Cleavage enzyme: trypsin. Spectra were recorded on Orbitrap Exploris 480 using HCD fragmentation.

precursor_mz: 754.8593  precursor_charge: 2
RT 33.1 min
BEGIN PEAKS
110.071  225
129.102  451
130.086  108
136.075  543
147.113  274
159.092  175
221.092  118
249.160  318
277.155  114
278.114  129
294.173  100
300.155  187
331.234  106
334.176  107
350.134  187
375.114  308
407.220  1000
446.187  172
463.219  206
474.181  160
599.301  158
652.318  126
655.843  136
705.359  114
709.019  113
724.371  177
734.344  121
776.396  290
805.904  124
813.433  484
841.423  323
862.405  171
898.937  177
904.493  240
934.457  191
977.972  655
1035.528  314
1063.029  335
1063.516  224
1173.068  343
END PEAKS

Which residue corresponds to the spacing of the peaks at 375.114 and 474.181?
Spacing 99.067 -> valine (V), residue mass 99.068.

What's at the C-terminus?
Lysine, written K.

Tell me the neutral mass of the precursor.
1507.704 Da [(m/z − 1.00728) × 2].

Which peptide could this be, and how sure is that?
#1 SGDDVMKAMQDALK 99%

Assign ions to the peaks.
ion	m/z
y1-H2O+	129.102
y9+	1035.528
b4+	375.114
y7+	776.396
y1+	147.113
y8+	904.493
a5+	446.187
b5+	474.181
y6+	705.359
y1-NH3+	130.086
y3+	331.234

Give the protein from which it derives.
Thioredoxin domain (Amuc_0147, B2ULU7), residues 129 to 142.

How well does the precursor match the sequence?
From the calculated m/z, 754.8578, an error of +2.0 ppm follows.